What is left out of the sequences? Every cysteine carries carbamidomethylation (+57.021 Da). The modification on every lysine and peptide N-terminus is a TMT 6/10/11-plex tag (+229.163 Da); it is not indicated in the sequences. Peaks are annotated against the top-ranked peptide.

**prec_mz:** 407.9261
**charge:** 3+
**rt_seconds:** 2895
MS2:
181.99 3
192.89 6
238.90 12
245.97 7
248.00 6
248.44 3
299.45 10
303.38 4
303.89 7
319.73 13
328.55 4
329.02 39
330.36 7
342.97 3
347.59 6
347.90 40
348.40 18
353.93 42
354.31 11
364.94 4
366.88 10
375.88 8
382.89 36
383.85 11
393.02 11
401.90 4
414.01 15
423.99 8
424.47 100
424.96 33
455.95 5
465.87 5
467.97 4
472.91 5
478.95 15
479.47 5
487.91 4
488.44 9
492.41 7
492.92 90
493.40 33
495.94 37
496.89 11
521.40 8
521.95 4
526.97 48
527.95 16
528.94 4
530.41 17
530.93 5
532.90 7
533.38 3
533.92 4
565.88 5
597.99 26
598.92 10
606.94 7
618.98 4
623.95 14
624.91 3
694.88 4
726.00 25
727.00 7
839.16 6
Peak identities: y2+ at 245.97; y4++ at 248.44; b4++ at 299.45; y6++ at 347.90; b5-H2O++ at 354.31; y3+ at 382.89; y3+ isotope at 383.85; b2+ at 414.01; y4-NH3+ at 478.95; b7++ at 488.44; y4+ at 495.94; y4+ isotope at 496.89; b3+ at 526.97; b3+ isotope at 527.95; b4+ at 597.99; b4+ isotope at 598.92; y5+ at 623.95; y5+ isotope at 624.91; b5+ at 726.00; b5+ isotope at 727.00; b6+ at 839.16
ID: ALLAQLHAR (prob. 90%)
Formula: C52[13C]4H97N16[15N]O13 | Precursor mass error: +0.7 ppm | Intensity explained: 38% | Backbone bonds with an ion: 6 of 8 | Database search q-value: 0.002 | Source protein: Lactosylceramide 4-alpha-galactosyltransferase (A4GALT, Q9NPC4) | Neutral mass: 1220.756 Da | Order taken from the database: A1-L2, A8-R9

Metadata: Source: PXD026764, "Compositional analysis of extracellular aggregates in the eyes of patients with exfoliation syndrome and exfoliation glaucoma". Sample from Homo sapiens. Lens capsule and aqueous humor from cataract surgery patients with exfoliation syndrome or exfoliation glaucoma were compared with cataract controls using TMT proteomics. The aim was to define the composition of exfoliation material and find biomarkers. Experimental condition: material: lens capsule; fraction: 40% acetonitrile elution step. The proteins were cleaved with trypsin. Mass spectrometer Orbitrap Fusion, fragmentation CID. Expect fragment mass errors of up to 0.5 m/z.